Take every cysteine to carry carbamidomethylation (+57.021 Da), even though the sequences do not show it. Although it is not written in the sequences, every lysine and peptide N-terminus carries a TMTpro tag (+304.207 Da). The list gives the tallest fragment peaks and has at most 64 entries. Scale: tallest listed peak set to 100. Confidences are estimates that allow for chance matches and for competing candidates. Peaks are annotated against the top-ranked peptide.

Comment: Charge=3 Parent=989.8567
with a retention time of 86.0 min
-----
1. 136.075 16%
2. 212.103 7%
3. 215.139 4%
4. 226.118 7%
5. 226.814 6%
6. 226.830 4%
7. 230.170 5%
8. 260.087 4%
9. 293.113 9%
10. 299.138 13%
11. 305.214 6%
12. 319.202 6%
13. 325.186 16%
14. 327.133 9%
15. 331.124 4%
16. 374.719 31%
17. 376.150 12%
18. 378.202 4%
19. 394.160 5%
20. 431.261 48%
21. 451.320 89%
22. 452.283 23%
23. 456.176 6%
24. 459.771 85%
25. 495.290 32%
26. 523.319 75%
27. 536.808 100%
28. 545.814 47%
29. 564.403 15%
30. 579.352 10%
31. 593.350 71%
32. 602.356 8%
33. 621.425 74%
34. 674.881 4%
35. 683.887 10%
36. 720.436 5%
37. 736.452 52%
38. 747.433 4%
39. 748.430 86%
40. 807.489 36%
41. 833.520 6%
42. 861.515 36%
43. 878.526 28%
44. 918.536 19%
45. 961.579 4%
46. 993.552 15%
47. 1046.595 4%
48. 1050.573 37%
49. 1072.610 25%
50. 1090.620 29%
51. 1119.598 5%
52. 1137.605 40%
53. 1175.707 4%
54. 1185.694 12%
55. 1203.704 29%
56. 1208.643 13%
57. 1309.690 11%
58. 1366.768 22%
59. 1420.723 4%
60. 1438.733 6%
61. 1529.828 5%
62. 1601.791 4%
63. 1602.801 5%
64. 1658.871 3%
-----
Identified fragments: {"y1+ +K": 451.32, "y2+ +L": 564.40, "y3+ +G": 621.43, "y4+ +D": 736.45, "y5+ +A": 807.49, "y6+ +A": 878.53, "y7+ +D": 993.55, "y8+ +G": 1050.57, "y9+ +S": 1137.61, "y10+ +A": 1208.64, "y11+ +T": 1309.69, "y12+ +E": 1438.73, "y13+ +Y": 1601.79, "b1+ +F": 452.28, "b2+ +A": 523.32, "b4+ +PQ": 748.43, "b5+ +L": 861.52, "b6+ +G": 918.54, "b8+ +AT": 1090.62, "b9+ +L": 1203.70, "b10+ +Y": 1366.77, "b11+ +Y": 1529.83, "b12+ +E": 1658.87, "y9-H2O+": 1119.60, "y12-H2O+": 1420.72, "b3-H2O+": 602.36, "b8-H2O+": 1072.61, "b9-H2O+": 1185.69, "a4+": 720.44, "a5+": 833.52, "a9+": 1175.71, "int TL": 215.14, "int PQ": 226.12, "int SGD": 260.09, "int YE": 293.11, "int YY-CO": 299.14, "int YY": 327.13, "int ASGD": 331.12, "int YET-H2O": 376.15, "int TLY": 378.20, "int YET": 394.16, "int YYE": 456.18, "imm(Y)": 136.08, "cleaved tag": 305.21, "y13+ M+1": 1602.80}
Proposed peptide: FAPQLGATLYYETASGDAADGLK
Estimated confidence: secure, 99%
Formula: C122[13C]14H209N27[15N]4O42
Monoisotopic mass: 2966.5522 Da
Share of listed intensity explained: 65%
Bonds covered: 20 of 22
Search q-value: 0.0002
Protein: Outer membrane protein beta-barrel domain-containing protein (Bd0293, Q6MR08)
Protein positions: 157-179
Residues the ladder does not order: P3-Q4, A7-T8

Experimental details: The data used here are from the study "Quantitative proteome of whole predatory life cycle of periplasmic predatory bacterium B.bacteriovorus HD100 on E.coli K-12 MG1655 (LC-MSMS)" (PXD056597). The sample was sourced from Bdellovibrio bacteriovorus HD100. For digestion, trypsin was used. The experiment used Orbitrap Fusion Lumos as its mass spectrometer.